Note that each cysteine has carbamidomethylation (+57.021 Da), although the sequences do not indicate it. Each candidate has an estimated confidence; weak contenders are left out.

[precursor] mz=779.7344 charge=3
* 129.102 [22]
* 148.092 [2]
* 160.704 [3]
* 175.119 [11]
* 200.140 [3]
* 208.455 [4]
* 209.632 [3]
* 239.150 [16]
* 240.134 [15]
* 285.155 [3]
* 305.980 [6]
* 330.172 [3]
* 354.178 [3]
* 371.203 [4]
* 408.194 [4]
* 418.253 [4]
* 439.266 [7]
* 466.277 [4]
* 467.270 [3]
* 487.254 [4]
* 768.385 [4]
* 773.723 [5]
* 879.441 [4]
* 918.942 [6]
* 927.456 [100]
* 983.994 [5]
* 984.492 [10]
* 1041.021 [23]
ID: QKNIPFYISVLEENEDSRR (confidence 0.90)
Elemental formula: C102H161N29O34
Error: +2.3 ppm
Share of listed intensity explained: 76%
Bond coverage: 5 of 18
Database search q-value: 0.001
Source protein: Glycine N-acyltransferase-like protein 1 (GLYATL1, Q969I3)
Taxon: Homo sapiens
Neutral mass: 2336.181 Da
Residues whose order the peaks leave open: Q1-K2, P5-D16, S17-R18
Peaks accounted for: 175.12 is y1 | 209.63 is y3(2+) | 239.15 is b2-18 | 240.13 is b2-17 | 354.18 is b3-17 | 371.20 is b3 | 408.19 is internal PFY | 418.25 is y3 | 466.28 is b4-18 | 773.72 is prec-18(3+) | 918.94 is y15-17(2+) | 927.46 is y15(2+) | 983.99 is y16(2+) | 984.49 is y16(2+)+i | 1041.02 is y17(2+)

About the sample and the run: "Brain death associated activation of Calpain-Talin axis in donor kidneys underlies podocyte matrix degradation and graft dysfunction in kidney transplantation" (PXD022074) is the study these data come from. The sample was obtained from Homo sapiens. Experimental condition: run type: fraction series; material: kidney cortex biopsy, pooled; fraction: gel slice 17. The protease here was trypsin. Which instrument? Q Exactive HF.